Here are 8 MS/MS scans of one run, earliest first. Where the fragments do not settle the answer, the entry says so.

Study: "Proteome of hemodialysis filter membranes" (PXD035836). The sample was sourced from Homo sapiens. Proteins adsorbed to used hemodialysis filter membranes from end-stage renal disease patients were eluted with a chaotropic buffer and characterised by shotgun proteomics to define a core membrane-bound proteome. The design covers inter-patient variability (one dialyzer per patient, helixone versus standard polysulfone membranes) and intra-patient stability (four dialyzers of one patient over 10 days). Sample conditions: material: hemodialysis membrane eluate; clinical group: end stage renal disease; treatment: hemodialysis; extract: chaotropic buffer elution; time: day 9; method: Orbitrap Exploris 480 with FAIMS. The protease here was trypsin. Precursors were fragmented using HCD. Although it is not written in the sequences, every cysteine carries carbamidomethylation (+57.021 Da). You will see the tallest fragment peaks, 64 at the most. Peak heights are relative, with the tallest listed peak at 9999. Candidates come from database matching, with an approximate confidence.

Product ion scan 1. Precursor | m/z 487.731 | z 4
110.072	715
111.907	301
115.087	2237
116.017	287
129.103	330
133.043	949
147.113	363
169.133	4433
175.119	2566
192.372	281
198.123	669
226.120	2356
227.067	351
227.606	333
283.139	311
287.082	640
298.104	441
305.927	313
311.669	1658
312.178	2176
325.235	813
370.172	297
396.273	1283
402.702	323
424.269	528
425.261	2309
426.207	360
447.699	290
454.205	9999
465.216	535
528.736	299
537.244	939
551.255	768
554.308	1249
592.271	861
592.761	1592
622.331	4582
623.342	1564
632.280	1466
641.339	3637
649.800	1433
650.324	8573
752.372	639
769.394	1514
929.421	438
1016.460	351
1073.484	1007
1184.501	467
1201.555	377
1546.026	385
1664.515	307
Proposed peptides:
1) [Glu->pyro-Glu]-EDARPVPQGSCQSELHR - 75%
Marked peaks:
m/z 110.072: Imm-H
m/z 133.043: Imm-C(cam)
m/z 175.119: y1
m/z 198.123: PQ-CO internal
m/z 226.120: PQ internal
m/z 227.067: b2
m/z 227.606: b4++
m/z 283.139: PQG internal
m/z 298.104: b3
m/z 312.178: y2
m/z 370.172: PQGS internal
m/z 424.269: ARPV internal
m/z 425.261: y3
m/z 426.207: a4
m/z 454.205: b4
m/z 465.216: y7++
m/z 528.736: y9-NH3++
m/z 537.244: y9++
m/z 551.255: b5
m/z 554.308: y4
m/z 592.271: y10-H2O++
m/z 592.761: y10-NH3++
m/z 622.331: a6
m/z 641.339: y5
m/z 649.800: y11++
m/z 650.324: b6
m/z 752.372: y6-NH3
m/z 769.394: y6
m/z 929.421: y7
m/z 1016.460: y8
m/z 1073.484: y9
m/z 1184.501: y10-NH3
m/z 1201.555: y10

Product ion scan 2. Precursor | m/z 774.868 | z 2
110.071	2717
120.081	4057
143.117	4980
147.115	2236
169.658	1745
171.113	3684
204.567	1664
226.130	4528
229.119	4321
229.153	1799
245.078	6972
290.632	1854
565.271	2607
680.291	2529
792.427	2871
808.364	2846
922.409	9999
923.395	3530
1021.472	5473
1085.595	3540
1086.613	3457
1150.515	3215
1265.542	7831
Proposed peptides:
1) GLIDEVNQDFT[Formyl]NR - 85%
PTMs: formylation on T11
Share of listed intensity explained: 66%
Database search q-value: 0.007
Residues the ladder does not order: G1-L2, F10-R13
Marked peaks:
m/z 120.081: Imm-F
m/z 143.117: a2
m/z 171.113: b2
m/z 229.119: ID internal
m/z 245.078: DE internal
m/z 565.271: y4
m/z 680.291: y5
m/z 808.364: y6
m/z 922.409: y7
m/z 1021.472: y8
m/z 1150.515: y9
m/z 1265.542: y10

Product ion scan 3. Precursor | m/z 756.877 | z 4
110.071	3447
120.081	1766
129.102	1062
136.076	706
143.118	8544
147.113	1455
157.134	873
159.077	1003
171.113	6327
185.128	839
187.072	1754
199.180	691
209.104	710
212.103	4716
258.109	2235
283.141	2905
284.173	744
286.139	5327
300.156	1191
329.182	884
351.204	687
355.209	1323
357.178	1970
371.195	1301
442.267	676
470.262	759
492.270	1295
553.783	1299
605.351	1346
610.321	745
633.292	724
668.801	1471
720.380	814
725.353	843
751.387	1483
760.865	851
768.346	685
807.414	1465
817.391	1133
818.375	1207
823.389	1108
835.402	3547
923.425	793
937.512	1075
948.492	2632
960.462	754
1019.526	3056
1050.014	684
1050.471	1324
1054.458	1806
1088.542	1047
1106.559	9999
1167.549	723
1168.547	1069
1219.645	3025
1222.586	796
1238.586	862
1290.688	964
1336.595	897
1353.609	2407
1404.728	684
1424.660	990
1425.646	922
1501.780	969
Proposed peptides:
1) VADALTNAVAHVDDMPNALSALS[Formyl]DLHAHK - 90%
PTMs: formylation on S23
Share of listed intensity explained: 78%
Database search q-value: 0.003
Residues the ladder does not order: V1-A2, T6-A10, H11-M15
Marked peaks:
m/z 110.071: Imm-H
m/z 129.102: y1-H2O
m/z 143.118: a2
m/z 147.113: y1
m/z 157.134: AL-CO internal
m/z 159.077: SA internal
m/z 171.113: b2
m/z 185.128: AL internal
m/z 187.072: AD internal
m/z 209.104: AH internal
m/z 212.103: PN internal
m/z 258.109: ADA internal
m/z 283.141: PNA internal
m/z 284.173: y2
m/z 286.139: b3
m/z 300.156: DAL internal
m/z 329.182: a4
m/z 355.209: y3
m/z 357.178: b4
m/z 371.195: ADAL internal
m/z 442.267: a5
m/z 470.262: b5
m/z 492.270: y4
m/z 553.783: y10++
m/z 605.351: y5
m/z 610.321: y11++
m/z 720.380: y6
m/z 751.387: y14++
m/z 817.391: y7-H2O
m/z 818.375: y7-NH3
m/z 835.402: y7
m/z 923.425: y17-NH3++
m/z 948.492: y8
m/z 1019.526: y9
m/z 1050.014: y19++
m/z 1088.542: y10-H2O
m/z 1106.559: y10
m/z 1219.645: y11
m/z 1290.688: y12
m/z 1404.728: y13
m/z 1501.780: y14

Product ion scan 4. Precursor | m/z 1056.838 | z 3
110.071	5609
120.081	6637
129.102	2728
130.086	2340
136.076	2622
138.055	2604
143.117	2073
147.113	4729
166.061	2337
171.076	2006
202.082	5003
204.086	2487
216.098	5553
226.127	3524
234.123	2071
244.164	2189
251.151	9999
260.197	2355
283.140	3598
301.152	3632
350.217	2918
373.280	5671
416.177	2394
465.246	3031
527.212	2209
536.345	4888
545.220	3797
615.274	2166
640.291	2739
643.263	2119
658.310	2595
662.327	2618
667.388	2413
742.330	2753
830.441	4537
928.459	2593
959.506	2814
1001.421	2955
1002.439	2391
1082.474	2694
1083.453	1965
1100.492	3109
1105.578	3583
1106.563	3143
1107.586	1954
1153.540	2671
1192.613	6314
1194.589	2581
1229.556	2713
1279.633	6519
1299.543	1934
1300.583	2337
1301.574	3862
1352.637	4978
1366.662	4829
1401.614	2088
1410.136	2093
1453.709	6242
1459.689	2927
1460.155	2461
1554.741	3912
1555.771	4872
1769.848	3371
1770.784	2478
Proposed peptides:
1) NSVDELNNN[Deamidated]VEAVSQTSSSSFQYMYLLK - 35%
2) NSVDELNN[Deamidated]NVEAVSQTSSSSFQYMYLLK - 30%
3) NSVDELN[Deamidated]NNVEAVSQTSSSSFQYMYLLK - 25%
These differ only in where the modification sits.
Marked peaks, taking the likeliest candidate:
m/z 120.081: Imm-F
m/z 129.102: y1-H2O
m/z 130.086: y1-NH3
m/z 136.076: Imm-Y
m/z 147.113: y1
m/z 202.082: b2
m/z 216.098: SQ internal
m/z 260.197: y2
m/z 283.140: b3-H2O
m/z 301.152: b3
m/z 373.280: y3
m/z 416.177: b4
m/z 527.212: b5-H2O
m/z 536.345: y4
m/z 545.220: b5
m/z 640.291: b6-H2O
m/z 658.310: b6
m/z 667.388: y5
m/z 830.441: y6
m/z 1001.421: b9
m/z 1082.474: b10-H2O
m/z 1083.453: b10-NH3
m/z 1100.492: b10
m/z 1105.578: y8
m/z 1192.613: y9
m/z 1279.633: y10
m/z 1300.583: b12
m/z 1366.662: y11
m/z 1453.709: y12
m/z 1554.741: y13
m/z 1769.848: y15

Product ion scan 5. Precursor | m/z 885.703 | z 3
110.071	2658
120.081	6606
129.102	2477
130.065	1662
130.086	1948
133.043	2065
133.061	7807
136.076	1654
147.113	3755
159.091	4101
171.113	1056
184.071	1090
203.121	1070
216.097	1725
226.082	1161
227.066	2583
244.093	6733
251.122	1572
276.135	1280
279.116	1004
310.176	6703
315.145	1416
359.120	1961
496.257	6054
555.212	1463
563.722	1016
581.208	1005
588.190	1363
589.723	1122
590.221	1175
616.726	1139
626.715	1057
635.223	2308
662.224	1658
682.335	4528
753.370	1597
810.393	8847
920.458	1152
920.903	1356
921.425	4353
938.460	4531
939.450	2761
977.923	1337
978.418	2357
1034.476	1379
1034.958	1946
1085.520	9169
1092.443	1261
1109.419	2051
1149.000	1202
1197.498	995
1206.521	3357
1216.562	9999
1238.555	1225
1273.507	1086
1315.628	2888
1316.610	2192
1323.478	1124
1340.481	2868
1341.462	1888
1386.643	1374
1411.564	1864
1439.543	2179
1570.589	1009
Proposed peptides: unknown

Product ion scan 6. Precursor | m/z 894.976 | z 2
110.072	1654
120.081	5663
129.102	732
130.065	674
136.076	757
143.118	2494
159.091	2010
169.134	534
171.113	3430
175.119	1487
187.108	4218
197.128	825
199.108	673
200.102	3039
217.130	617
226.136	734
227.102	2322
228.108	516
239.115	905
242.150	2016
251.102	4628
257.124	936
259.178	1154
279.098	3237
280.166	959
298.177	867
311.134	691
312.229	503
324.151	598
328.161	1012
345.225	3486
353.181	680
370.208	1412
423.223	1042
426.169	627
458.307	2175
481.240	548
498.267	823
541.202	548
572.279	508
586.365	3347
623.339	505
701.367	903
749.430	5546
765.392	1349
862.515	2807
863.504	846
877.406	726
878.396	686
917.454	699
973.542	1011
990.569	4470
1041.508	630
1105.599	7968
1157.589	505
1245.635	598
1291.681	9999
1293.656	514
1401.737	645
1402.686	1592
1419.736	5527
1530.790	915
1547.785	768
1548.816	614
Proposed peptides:
1) GLAQQWDQLYQLGLR - 99%
PTMs: none
Share of listed intensity explained: 61%
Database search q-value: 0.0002
Cleavage: one end was not made by the enzyme
Residues the ladder does not order: G1-L2, G13-L14
Marked peaks:
m/z 136.076: Imm-Y
m/z 143.118: a2
m/z 159.091: Imm-W
m/z 171.113: b2
m/z 175.119: y1
m/z 200.102: AQ internal
m/z 242.150: b3
m/z 257.124: QQ internal
m/z 328.161: AQQ internal
m/z 345.225: y3
m/z 353.181: b4-NH3
m/z 370.208: b4
m/z 458.307: y4
m/z 481.240: b5-NH3
m/z 498.267: b5
m/z 586.365: y5
m/z 701.367: y11-H2O++
m/z 749.430: y6
m/z 765.392: y12-H2O++
m/z 862.515: y7
m/z 973.542: y8-NH3
m/z 990.569: y8
m/z 1105.599: y9
m/z 1291.681: y10
m/z 1401.737: y11-H2O
m/z 1419.736: y11
m/z 1547.785: y12

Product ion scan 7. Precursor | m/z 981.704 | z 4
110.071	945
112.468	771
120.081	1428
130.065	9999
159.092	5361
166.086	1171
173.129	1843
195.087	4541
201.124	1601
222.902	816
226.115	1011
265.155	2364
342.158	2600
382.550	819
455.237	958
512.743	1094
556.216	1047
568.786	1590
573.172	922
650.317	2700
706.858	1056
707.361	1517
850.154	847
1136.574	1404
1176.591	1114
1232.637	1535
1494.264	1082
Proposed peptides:
1) GHFLSGWHTIYLPDCRPLTVLCDMDTDGGGWTVF - 90%
PTMs: only the fixed ones
Share of listed intensity explained: 63%
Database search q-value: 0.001
Cleavage: one end was not made by the enzyme
Residues the ladder does not order: G1-H2, S5-I10, P13-L21, C22-T32
Marked peaks:
m/z 110.071: Imm-H
m/z 120.081: Imm-F
m/z 159.092: Imm-W
m/z 166.086: y1
m/z 173.129: LS-CO internal
m/z 195.087: b2
m/z 201.124: LS internal
m/z 265.155: y2
m/z 342.158: b3
m/z 455.237: b4
m/z 568.786: b10++
m/z 650.317: b11++
m/z 706.858: b12++
m/z 707.361: b12++ isotope
m/z 1136.574: b10
m/z 1232.637: b21++

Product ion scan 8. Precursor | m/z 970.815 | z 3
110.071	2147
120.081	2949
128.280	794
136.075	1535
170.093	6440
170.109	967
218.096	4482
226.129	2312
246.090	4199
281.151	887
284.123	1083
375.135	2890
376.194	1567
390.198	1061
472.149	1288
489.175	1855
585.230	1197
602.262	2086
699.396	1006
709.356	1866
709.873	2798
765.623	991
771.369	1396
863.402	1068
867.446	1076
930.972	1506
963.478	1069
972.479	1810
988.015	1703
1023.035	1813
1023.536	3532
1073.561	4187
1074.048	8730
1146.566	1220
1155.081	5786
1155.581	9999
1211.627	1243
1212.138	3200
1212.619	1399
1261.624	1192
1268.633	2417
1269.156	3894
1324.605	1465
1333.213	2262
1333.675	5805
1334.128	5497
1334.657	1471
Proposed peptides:
1) NMENLYTALQSIDRGEIVNMLEGSGR - 90%
PTMs: none
Share of listed intensity explained: 50%
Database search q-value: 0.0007
Cleavage: one end was not made by the enzyme
Residues the ladder does not order: N1-M2, A8-L9, Q10-D13, G15-V18, N19-E22, G23-R26
Marked peaks:
m/z 136.075: Imm-Y
m/z 218.096: a2
m/z 246.090: b2
m/z 375.135: b3
m/z 376.194: y4
m/z 472.149: b4-NH3
m/z 489.175: b4
m/z 585.230: b5-NH3
m/z 602.262: b5
m/z 709.356: y13++
m/z 863.402: y8
m/z 930.972: y17++
m/z 1023.035: y19++
m/z 1023.536: y19++ isotope
m/z 1073.561: y20++
m/z 1146.566: y21-NH3++
m/z 1155.081: y21++
m/z 1155.581: y21++ isotope
m/z 1211.627: y22++
m/z 1212.138: y22++ isotope
m/z 1261.624: y12
m/z 1268.633: y23++